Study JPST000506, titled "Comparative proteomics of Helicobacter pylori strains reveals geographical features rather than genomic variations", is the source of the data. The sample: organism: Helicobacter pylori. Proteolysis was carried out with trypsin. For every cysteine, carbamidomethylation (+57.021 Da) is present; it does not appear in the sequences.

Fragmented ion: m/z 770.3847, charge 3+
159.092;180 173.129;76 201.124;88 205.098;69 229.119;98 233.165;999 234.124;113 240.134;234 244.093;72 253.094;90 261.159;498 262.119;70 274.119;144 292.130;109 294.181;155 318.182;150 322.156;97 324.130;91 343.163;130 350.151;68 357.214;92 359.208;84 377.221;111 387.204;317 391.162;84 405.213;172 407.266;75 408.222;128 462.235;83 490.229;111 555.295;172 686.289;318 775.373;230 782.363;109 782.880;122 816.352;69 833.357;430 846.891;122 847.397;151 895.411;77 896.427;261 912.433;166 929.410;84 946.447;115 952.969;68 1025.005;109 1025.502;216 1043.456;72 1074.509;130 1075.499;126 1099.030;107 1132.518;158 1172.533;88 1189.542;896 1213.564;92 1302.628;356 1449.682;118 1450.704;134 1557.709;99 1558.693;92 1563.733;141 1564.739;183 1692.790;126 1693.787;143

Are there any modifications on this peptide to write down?
No, none.

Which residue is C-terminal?
Lysine [K].

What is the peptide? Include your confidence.
IFGSIVENFIGGYHGYFFNK
Confidence: 99%

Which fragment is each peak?
int SI-CO (173.129); int SI (201.124); int FG (205.098); int VE (229.119); a(2) (233.165); int NF-CO (234.124); int EN (244.093); b(2) (261.159); int NF (262.119); int FGS-H2O (274.119); int FGS (292.130); b(3) (318.182); int VEN (343.163); int GSIV (357.214); b(4)-H2O (387.204); int ENF (391.162); b(4) (405.213); y(3) (408.222); int VENF (490.229); y(4) (555.295); y(6) (775.373); y(13)++ (782.363); y(14)++ (846.891); y(14)++ iso1 (847.397); y(7)-NH3 (895.411); y(15)++ (896.427); y(7) (912.433); y(16)++ (952.969); b(18)++ (1025.005); b(18)++ iso1 (1025.502); y(8) (1075.499); y(9) (1132.518); y(10) (1189.542); y(11) (1302.628); y(12) (1449.682); y(13) (1563.733); y(13) iso1 (1564.739); y(14) (1692.790); y(14) iso1 (1693.787)